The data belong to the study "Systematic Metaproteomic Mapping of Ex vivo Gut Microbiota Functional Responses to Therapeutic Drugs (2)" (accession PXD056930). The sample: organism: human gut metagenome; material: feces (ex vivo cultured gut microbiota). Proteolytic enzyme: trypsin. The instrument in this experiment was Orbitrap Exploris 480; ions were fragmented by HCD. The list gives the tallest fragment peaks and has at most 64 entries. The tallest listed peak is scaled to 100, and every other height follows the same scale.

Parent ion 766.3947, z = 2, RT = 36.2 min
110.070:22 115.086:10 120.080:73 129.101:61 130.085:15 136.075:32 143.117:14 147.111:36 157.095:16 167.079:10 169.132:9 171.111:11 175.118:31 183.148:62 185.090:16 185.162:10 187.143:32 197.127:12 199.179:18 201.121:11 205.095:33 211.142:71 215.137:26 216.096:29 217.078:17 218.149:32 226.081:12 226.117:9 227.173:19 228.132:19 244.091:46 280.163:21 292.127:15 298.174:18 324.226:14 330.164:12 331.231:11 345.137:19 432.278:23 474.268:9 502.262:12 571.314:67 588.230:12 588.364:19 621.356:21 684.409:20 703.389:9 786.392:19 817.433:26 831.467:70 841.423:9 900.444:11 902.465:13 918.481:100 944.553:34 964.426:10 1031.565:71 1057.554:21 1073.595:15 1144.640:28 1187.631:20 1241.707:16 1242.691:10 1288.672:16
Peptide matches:
  NETNEIFIPVAER	0.99
Formula: C67H106N18O23
Theoretical neutral mass: 1530.7678 Da
Observed mass: 1530.775 Da
Stretches of unproven order: N1-E2, V10-E12
Ions assigned:
120.080 → imm F
175.118 → y1
216.096 → a2
226.081 → b2-H2O
244.091 → b2
345.137 → b3
474.268 → y4
571.314 → y5
588.230 → b5
684.409 → y6
831.467 → y7
944.553 → y8
1073.595 → y9
1187.631 → y10
1288.672 → y11